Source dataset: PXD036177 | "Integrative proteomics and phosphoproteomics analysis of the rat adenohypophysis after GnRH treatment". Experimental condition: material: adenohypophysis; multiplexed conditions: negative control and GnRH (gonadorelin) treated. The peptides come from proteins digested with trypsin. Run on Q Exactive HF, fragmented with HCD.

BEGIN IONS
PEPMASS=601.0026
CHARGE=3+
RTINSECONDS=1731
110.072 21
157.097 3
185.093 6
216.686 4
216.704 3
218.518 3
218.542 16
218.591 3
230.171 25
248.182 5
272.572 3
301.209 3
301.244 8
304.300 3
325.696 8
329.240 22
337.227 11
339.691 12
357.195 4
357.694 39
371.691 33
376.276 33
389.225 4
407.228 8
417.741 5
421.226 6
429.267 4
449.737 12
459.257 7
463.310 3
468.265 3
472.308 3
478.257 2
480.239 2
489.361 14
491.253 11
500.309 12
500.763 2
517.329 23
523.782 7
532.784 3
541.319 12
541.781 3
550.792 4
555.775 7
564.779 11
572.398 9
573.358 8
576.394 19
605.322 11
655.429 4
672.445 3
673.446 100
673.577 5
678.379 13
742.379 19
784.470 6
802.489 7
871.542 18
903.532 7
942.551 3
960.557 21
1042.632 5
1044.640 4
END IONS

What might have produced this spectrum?
[TMT6plex]-LM[Oxidation]DHVGTEPSIK[TMT6plex] - 99%

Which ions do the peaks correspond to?
673.446 y4+, 371.691 b4++, 376.276 y1+, 230.171 cleaved tag, 960.557 y7+, 110.072 Imm-H, 742.379 b4+, 576.394 y3+, 489.361 y2+, 678.379 b4-CH4SO+, 541.319 b3-CH4SO+, 449.737 b6++, 605.322 b3+, 564.779 b8++, 491.253 b7-H2O++, 337.227 y4++, 903.532 y6+, 802.489 y5+, 555.775 b8-H2O++, 185.093 PS internal, 421.226 b5++, 655.429 y4-H2O+, 942.551 y7-H2O+, 157.097 VG internal

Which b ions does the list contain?
b3, b4, b5, b6 and b8.

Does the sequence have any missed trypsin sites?
Count: 0.